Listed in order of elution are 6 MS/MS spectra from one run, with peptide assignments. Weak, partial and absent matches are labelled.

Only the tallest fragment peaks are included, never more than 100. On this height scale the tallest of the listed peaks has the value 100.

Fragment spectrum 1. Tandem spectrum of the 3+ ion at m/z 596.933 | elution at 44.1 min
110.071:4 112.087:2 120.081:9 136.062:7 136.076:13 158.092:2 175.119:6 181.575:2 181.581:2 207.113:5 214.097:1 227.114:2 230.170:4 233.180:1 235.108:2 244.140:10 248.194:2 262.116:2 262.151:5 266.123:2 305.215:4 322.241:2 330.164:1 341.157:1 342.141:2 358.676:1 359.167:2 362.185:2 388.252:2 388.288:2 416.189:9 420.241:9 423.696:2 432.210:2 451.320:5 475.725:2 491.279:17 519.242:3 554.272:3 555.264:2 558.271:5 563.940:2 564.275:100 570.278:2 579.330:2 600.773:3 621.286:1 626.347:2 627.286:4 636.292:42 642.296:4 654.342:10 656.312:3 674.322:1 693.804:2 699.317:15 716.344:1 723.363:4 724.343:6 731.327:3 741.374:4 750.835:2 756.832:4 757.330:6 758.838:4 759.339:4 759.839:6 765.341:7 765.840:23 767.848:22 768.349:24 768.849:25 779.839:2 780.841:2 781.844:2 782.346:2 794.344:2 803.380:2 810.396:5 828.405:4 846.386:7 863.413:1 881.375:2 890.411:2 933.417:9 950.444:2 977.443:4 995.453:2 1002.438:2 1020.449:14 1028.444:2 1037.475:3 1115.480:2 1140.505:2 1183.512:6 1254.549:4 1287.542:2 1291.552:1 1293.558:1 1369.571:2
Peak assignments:
112.09 → immonium R-NH3
120.08 → immonium F
136.08 → immonium Y
158.09 → y1-NH3
175.12 → y1
207.11 → internal-AY-CO
235.11 → internal-AY
244.14 → y2-H3PO4
305.22 → cleaved tag
330.16 → y6-H3PO4++
358.68 → y7-H3PO4++
359.17 → y3-H3PO4
416.19 → y4-H3PO4
420.24 → b1
432.21 → y8-H3PO4++
475.73 → y9-H3PO4++
491.28 → b2
519.24 → y10-H3PO4++
564.28 → prec-H3PO4+++
600.77 → y11-H3PO4++
626.35 → a3
636.29 → y12-H3PO4++
654.34 → b3
716.34 → y7-H3PO4
723.36 → b4-H2O
724.34 → b11++
741.37 → b4
810.40 → b5-H2O
828.41 → b5
863.41 → y8-H3PO4
950.44 → y9-H3PO4
1037.48 → y10-H3PO4
Sequences that fit: {"(+304.21)-DAYSSFGSRGDS(+79.97)R": "98%"}
Calculated monoisotopic mass: 1787.7800 Da
Bonds covered: 7 of 12
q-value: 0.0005
Protein's organism: Mus musculus
Order not shown by the fragments: F6-D11

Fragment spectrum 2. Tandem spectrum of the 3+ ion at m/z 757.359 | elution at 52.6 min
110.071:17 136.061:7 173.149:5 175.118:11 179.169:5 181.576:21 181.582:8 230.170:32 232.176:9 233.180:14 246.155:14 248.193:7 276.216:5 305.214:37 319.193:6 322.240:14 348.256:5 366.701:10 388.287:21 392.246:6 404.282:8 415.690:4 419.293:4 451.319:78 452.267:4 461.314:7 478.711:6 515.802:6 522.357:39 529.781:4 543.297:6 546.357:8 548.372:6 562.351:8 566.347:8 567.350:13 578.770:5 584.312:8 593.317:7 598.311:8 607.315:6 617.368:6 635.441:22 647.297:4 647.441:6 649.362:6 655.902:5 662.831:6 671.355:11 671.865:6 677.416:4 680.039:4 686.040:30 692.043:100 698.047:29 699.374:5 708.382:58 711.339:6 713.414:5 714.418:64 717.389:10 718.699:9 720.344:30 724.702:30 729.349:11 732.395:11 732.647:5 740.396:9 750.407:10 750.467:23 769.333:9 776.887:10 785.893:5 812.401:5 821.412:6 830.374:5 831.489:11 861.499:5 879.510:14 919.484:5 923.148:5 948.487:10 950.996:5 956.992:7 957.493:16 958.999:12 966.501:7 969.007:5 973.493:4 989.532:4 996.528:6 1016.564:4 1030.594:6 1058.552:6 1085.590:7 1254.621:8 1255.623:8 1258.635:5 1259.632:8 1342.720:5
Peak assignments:
110.07 → immonium H
305.21 → cleaved tag
366.70 → b4-H3PO4++
415.69 → b4++
451.32 → y1
461.31 → b1
478.71 → b6-H2O++
522.36 → y2
543.30 → y7-H3PO4++
578.77 → b8-H3PO4++
617.37 → b3-H3PO4
635.44 → y3
647.30 → b9-H3PO4++
671.87 → y10-H3PO4++
724.70 → prec-H3PO4+++
732.40 → b4-H3PO4
750.47 → y4
769.33 → b11-H3PO4++
830.37 → b4
861.50 → y5-H2O
879.51 → y5
989.53 → b7-H3PO4
1016.56 → y6
1085.59 → y7-H3PO4
1342.72 → y10-H3PO4
Sequences that fit: {"(+304.21)-RS(+79.97)SDGSLS(+79.97)HEDLAK(+304.21)": "55%", "(+304.21)-RSS(+79.97)DGSLS(+79.97)HEDLAK(+304.21)": "30%", "(+304.21)-RS(+79.97)SDGS(+79.97)LSHEDLAK(+304.21)": "10%"}
Too few site-determining ions to place the modification firmly.
Protein's organism: Mus musculus

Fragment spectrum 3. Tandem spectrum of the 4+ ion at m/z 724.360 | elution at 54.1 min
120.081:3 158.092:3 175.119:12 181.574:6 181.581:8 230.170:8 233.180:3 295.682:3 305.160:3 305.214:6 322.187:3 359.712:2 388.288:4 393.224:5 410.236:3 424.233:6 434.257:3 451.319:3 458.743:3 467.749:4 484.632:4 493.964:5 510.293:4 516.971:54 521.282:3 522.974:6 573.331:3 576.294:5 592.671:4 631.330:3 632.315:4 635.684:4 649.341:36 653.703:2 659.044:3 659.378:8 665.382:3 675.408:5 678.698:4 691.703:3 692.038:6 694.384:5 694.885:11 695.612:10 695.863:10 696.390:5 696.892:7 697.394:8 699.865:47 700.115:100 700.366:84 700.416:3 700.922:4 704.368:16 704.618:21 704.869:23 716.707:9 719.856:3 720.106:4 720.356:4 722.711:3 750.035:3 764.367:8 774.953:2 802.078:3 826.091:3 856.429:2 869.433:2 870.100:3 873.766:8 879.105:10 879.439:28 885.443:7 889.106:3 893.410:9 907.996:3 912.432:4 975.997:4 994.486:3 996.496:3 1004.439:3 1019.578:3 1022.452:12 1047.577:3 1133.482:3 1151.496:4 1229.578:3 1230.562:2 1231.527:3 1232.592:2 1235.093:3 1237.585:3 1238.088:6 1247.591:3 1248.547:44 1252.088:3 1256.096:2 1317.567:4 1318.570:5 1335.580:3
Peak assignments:
120.08 → immonium F
158.09 → y1-NH3
175.12 → y1
295.68 → b2++
305.16 → y2-NH3
305.21 → cleaved tag
322.19 → y2
359.71 → b3++
393.22 → y3
424.23 → b4++
434.26 → b1
458.74 → b5-H2O++
467.75 → b5++
493.96 → b7+++
521.28 → y4
573.33 → b2-NH3
632.32 → y5-NH3
649.34 → y5
699.87 → prec-H3PO4++++
700.12 → prec-H3PO4++++ isotope
700.37 → prec-H3PO4++++ 2nd isotope
719.86 → prec-H2O++++
720.11 → prec-NH3++++
720.36 → prec-NH3++++ isotope
764.37 → y6
774.95 → b8-H3PO4++
893.41 → y7
1004.44 → y8-H2O
1019.58 → a6
1022.45 → y8
1047.58 → b6
1133.48 → y9-H2O
1151.50 → y9
1231.53 → y10-NH3
1248.55 → y10
1317.57 → y11-H3PO4
1318.57 → y11-H3PO4 isotope
Sequences that fit: {"(+304.21)-ERQESLK(+304.21)S(+79.97)PEEEDQQAFR": "80%", "(+304.21)-ERQES(+79.97)LK(+304.21)SPEEEDQQAFR": "20%"}
Too few site-determining ions to place the modification firmly.
Protein's organism: Mus musculus

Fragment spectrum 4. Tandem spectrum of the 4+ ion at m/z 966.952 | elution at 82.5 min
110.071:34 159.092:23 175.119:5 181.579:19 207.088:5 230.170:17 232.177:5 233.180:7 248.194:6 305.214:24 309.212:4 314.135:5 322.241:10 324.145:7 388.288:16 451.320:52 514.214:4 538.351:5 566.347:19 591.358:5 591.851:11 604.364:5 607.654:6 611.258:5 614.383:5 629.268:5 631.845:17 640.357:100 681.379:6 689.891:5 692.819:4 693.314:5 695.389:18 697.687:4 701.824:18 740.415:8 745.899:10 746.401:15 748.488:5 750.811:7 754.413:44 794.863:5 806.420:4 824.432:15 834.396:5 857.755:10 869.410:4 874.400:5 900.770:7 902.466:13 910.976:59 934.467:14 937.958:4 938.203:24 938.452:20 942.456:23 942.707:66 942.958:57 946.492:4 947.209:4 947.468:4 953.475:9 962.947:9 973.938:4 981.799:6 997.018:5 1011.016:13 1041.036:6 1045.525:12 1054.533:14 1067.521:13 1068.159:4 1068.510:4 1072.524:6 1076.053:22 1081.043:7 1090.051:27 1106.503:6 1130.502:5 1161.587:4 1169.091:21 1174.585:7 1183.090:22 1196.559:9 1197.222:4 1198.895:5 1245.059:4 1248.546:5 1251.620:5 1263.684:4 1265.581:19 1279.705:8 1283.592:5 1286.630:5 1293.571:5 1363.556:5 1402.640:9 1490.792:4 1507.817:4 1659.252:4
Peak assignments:
110.07 → immonium H
159.09 → immonium W
305.21 → cleaved tag
309.21 → b2++
314.14 → internal-PTD
324.15 → internal-WH
451.32 → y1
514.21 → internal-PTDAE
566.35 → y2
607.65 → b13+++
631.85 → b8-NH3++
640.36 → b8++
681.38 → b9-NH3++
689.89 → b9++
695.39 → y3
701.82 → y9-H3PO4++
745.90 → b10-NH3++
746.40 → b10-NH3++ isotope
750.81 → y9++
754.41 → b10++
794.86 → y10-H3PO4++
806.42 → y4-H2O
824.43 → y4
902.47 → b13-NH3++
910.98 → b13++
942.46 → prec-H3PO4++++
942.71 → prec-H3PO4++++ isotope
942.96 → prec-H3PO4++++ 2nd isotope
946.49 → b14++
953.48 → y5
973.94 → y14-H3PO4++
1011.02 → b15++
1045.53 → b16-H2O++
1054.53 → b16++
1067.52 → y6
1081.04 → b17-H2O++
1090.05 → b17++
1130.50 → y17-H3PO4++
1174.59 → b18-NH3++
1183.09 → b18++
1196.56 → y7
1251.62 → b19++
1265.58 → y8-H3PO4
1279.71 → b8
1363.56 → y8
1402.64 → y9-H3PO4
1490.79 → b10-NH3
1507.82 → b10
Sequences that fit: {"(+304.21)-RREFITGDVEPTDAESAWHS(+79.97)ENEEEDK(+304.21)": "99%"}
Calculated monoisotopic mass: 3863.7773 Da
Bonds covered: 18 of 26
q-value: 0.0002
Protein's organism: Mus musculus
Order not shown by the fragments: R1-R2, E3-D8, P11-D13

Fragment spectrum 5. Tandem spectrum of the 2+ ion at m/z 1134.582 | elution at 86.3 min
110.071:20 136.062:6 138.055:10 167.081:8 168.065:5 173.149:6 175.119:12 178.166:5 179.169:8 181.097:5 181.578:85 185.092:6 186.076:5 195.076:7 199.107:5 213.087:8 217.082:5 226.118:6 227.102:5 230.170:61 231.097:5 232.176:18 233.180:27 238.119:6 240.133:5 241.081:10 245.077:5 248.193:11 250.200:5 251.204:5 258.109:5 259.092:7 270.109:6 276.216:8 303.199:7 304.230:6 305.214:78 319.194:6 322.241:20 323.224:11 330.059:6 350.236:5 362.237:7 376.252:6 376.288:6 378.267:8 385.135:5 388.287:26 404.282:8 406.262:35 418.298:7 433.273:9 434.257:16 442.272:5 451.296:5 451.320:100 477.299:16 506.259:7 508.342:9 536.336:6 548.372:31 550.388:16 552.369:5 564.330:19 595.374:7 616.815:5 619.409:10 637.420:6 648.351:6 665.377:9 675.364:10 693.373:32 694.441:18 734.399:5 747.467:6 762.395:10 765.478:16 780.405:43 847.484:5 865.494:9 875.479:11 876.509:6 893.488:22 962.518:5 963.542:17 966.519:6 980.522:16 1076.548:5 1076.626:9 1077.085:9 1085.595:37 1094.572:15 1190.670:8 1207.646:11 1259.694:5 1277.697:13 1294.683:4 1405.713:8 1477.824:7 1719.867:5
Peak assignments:
217.08 → internal-SE
258.11 → internal-EAG
305.21 → cleaved tag
378.27 → a1
406.26 → b1
451.32 → y1
477.30 → b2
536.34 → a3
550.39 → y2
564.33 → b3
619.41 → y3-H2O
637.42 → y3
665.38 → a4
675.36 → b4-H2O
693.37 → b4
694.44 → y4
747.47 → y5-H2O
762.40 → b5-H2O
765.48 → y5
780.41 → b5
865.49 → a6
875.48 → b6-H2O
876.51 → y6-H2O
893.49 → b6
962.52 → b7-H2O
963.54 → y7-H3PO4
980.52 → b7
1076.55 → b8-H2O
1076.63 → y8-H3PO4
1085.60 → prec-H3PO4++
1094.57 → b8
1190.67 → y9-H3PO4
1207.65 → b9
1277.70 → y10-H3PO4
1405.71 → b11-H3PO4
1477.82 → y12-H3PO4
1719.87 → b15-H3PO4
Sequences that fit: {"(+304.21)-TASESISNLS(+79.97)EAGSVK(+304.21)": "98%"}
Calculated monoisotopic mass: 2267.1543 Da
Bonds covered: 14 of 15
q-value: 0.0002
Protein's organism: Mus musculus
Order not shown by the fragments: S10-E11

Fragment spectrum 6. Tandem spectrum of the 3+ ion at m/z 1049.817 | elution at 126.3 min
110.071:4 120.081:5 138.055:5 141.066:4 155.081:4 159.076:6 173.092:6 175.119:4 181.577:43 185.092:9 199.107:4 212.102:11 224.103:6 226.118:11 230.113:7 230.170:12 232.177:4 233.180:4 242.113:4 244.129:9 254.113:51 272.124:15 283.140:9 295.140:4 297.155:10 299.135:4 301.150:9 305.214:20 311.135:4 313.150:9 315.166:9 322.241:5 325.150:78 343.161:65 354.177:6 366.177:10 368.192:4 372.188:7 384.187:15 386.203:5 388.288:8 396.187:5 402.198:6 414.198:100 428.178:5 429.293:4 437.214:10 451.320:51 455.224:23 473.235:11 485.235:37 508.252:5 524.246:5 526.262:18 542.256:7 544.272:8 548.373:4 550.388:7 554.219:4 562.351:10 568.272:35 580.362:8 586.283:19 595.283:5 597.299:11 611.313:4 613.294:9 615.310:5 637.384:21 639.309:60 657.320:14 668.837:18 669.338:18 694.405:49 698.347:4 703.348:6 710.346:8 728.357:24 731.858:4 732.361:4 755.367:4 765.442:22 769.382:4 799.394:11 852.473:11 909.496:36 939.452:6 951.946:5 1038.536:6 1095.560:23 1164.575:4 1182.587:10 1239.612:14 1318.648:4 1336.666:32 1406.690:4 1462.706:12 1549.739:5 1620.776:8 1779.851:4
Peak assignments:
141.07 → internal-AS-H2O
155.08 → internal-PG
159.08 → internal-AS
173.09 → internal-AT
185.09 → b2
212.10 → internal-ASA-H2O
224.10 → internal-PGS-H2O
230.11 → internal-ASA
242.11 → internal-PGS
244.13 → a3
254.11 → b3-H2O
272.12 → b3
299.14 → internal-PGSG
301.15 → internal-ASAA
305.21 → cleaved tag
315.17 → a4
325.15 → b4-H2O
343.16 → b4
386.20 → a5
396.19 → b5-H2O
414.20 → b5
428.18 → internal-PGSGE
451.32 → y1
485.24 → b6
562.35 → y2-H2O
568.27 → b7-H2O
580.36 → y2
586.28 → b7
637.38 → y3
639.31 → b8-H2O
657.32 → b8
668.84 → y12++
669.34 → y12++ isotope
694.41 → y4
703.35 → y13-H3PO4++
710.35 → b9-H2O
728.36 → b9
731.86 → y14-H3PO4++
732.36 → y14-H3PO4++ isotope
765.44 → y5
799.39 → b10
852.47 → y6
909.50 → y7
939.45 → b12-H2O
1038.54 → y8
1095.56 → y9
1164.58 → y10-H2O
1182.59 → y10
1239.61 → y11
1318.65 → y12-H2O
1336.67 → y12
1462.71 → y14-H3PO4
1549.74 → y15-H3PO4
1620.78 → y16-H3PO4
Sequences that fit: {"(+42.01)-AASAAATAAASAATAASAASGS(+79.97)PGSGEGSAGGEK(+304.21)": "98%"}
Calculated monoisotopic mass: 3146.4326 Da
Bonds covered: 21 of 33
Protein's organism: Mus musculus
Order not shown by the fragments: A1-A2, S11-S22

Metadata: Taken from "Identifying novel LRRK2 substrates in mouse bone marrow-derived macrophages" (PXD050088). Material from Mus musculus was analysed. Sample details: material: bone marrow-derived macrophages. Proteins were proteolysed with trypsin. Fragmentation was carried out by HCD, with Orbitrap Eclipse as the instrument.